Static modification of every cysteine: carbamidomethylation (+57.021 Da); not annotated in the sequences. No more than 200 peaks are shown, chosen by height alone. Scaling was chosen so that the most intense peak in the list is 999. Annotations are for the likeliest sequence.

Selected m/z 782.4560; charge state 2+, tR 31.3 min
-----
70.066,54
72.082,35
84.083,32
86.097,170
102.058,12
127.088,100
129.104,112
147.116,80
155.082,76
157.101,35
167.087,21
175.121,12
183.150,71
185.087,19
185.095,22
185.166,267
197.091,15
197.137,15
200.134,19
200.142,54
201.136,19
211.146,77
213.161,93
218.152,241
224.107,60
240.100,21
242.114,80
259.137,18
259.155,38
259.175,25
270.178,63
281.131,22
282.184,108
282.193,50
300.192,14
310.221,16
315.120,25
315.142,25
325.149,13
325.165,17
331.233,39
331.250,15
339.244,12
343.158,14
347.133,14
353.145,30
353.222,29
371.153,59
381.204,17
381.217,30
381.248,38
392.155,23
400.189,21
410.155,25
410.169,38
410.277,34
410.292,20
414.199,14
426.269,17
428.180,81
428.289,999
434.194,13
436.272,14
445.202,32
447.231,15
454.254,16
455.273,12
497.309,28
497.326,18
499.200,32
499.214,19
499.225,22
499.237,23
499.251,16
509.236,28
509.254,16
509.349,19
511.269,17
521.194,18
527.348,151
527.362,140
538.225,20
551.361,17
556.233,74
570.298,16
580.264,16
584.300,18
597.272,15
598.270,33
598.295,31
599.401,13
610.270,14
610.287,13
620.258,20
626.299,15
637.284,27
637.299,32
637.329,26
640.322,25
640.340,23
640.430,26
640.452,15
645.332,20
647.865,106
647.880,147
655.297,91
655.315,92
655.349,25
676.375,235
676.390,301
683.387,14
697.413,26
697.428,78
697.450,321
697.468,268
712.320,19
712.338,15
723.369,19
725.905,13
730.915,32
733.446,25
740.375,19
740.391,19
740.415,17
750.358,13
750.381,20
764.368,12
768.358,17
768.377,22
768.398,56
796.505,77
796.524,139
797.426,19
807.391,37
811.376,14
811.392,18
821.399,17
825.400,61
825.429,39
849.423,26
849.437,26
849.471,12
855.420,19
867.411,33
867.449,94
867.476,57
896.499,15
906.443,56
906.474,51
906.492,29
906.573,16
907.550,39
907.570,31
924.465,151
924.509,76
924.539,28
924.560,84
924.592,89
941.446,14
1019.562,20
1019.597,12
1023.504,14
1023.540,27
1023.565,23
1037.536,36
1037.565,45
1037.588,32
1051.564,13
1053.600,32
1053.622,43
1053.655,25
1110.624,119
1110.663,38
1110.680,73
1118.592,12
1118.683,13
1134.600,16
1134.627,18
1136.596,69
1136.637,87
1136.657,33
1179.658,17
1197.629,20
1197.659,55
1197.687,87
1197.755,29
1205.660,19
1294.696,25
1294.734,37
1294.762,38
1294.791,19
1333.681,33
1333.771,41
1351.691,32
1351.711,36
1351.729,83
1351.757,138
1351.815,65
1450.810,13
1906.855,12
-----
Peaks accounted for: {"147.116": "y1+", "218.152": "y2+", "331.233": "y3+", "428.289": "y4+", "527.362": "y5+", "640.430": "y6+", "697.468": "y7+", "796.524": "y8+", "924.592": "y9+", "1053.622": "y10+", "1110.663": "y11+", "1197.687": "y12+", "1294.734": "y13+", "647.865": "y13++", "1351.757": "y14+", "676.390": "y14++", "1450.810": "y15+", "725.905": "y15++", "213.161": "b2+", "270.178": "b3+", "640.340": "b7+", "768.398": "b8+", "867.449": "b9+", "924.465": "b10+", "1037.565": "b11+", "1136.637": "b12+", "129.104": "y1-H2O+", "200.142": "y2-H2O+", "410.277": "y4-H2O+", "907.570": "y9-NH3+", "1179.658": "y12-H2O+", "1333.771": "y14-H2O+", "750.381": "b8-H2O+", "849.437": "b9-H2O+", "906.474": "b10-H2O+", "1019.562": "b11-H2O+", "185.166": "a2+", "740.391": "a8+", "127.088": "internal GP-CO", "155.082": "internal GP", "183.150": "internal PL-CO", "211.146": "internal PL", "242.114": "internal GPS", "282.184": "internal PLA", "381.248": "internal VPLA", "414.199": "internal GEQV", "499.214": "internal PSGEQ", "70.066": "imm(P)", "72.082": "imm(V)", "86.097": "imm(L/I)"}
Best hit: LVGPSGEQVGIVPLAK (confident, 99%)
Modifications: none
Theoretical neutral mass: 1562.9032 Da
Error: -3.7 ppm
Intensity explained: 50%
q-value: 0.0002
Protein: Translation initiation factor IF-3 (infC, A0ABN8V945)
Position in protein: 54-69
Protein's organism: Streptomyces globisporus
Precursor neutral mass: 1562.897 Da
Order not fixed by the main ion series: none

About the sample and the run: Biological source: Streptomyces globisporus. Recorded for this sample: material: mycelium; setting: rhizosphere isolate of wild medicinal plants; medium: ISP-4 broth; time: 3 days growth; extract: intracellular proteins, tryptic digest. Cleavage enzyme: trypsin. The data come from TripleTOF 5600.